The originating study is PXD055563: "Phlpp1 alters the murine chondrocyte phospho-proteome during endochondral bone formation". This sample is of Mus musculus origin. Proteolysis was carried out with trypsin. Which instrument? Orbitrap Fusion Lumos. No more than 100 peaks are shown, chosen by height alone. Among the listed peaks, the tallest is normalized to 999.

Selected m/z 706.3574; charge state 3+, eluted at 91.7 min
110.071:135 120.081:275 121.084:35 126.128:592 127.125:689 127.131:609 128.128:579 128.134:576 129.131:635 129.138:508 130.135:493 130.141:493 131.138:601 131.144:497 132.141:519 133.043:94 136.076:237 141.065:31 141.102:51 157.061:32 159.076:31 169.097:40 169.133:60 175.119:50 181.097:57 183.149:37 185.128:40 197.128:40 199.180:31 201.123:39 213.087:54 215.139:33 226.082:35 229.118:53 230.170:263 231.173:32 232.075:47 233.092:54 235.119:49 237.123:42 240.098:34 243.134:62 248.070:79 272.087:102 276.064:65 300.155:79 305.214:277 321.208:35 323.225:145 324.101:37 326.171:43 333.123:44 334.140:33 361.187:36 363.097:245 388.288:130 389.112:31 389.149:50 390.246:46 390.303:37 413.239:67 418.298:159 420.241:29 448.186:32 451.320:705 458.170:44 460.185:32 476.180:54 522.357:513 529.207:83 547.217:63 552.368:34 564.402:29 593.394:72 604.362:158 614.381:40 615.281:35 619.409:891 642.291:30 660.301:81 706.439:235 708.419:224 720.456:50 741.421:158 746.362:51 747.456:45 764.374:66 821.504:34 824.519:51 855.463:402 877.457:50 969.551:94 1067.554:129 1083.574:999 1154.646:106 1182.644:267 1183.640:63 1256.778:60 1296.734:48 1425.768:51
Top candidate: SC[Carbamidomethyl]DLALLETYC[Carbamidomethyl]ATPAK[TMTpro]
Reliability: very high, 99%
Mods: carbamidomethylation on C2, carbamidomethylation on C11 and a TMTpro tag on K16
Precursor error: -0.1 ppm
Bonds covered: 9 of 15
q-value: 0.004
Protein: Insulin-like growth factor 2 (Igf2, P09535)
Organism: Mus musculus
Precursor neutral mass: 2116.050 Da
Matched peaks: 451.320 (y(1)), 522.357 (y(2)), 619.409 (y(3)), 720.456 (y(4)), 248.070 (b(2)), 363.097 (b(3)), 476.180 (b(4)), 547.217 (b(5)), 660.301 (b(6)), 458.170 (b(4)-H2O), 529.207 (b(5)-H2O), 642.291 (b(6)-H2O), 448.186 (a(4)), 300.155 (internal DLA), 333.123 (internal C[Carbamidomethyl]AT), 389.149 (internal C[Carbamidomethyl]DL), 413.239 (internal DLAL), 460.185 (internal C[Carbamidomethyl]DLA), 133.043 (C(cam) immonium), 136.076 (Y immonium), 305.214 (whole tag), 126.128 (reporter ion), 127.125 (reporter ion), 127.131 (reporter ion), 128.128 (reporter ion), 128.134 (reporter ion), 129.131 (reporter ion), 129.138 (reporter ion), 130.135 (reporter ion), 130.141 (reporter ion), 131.138 (reporter ion), 131.144 (reporter ion), 132.141 (reporter ion)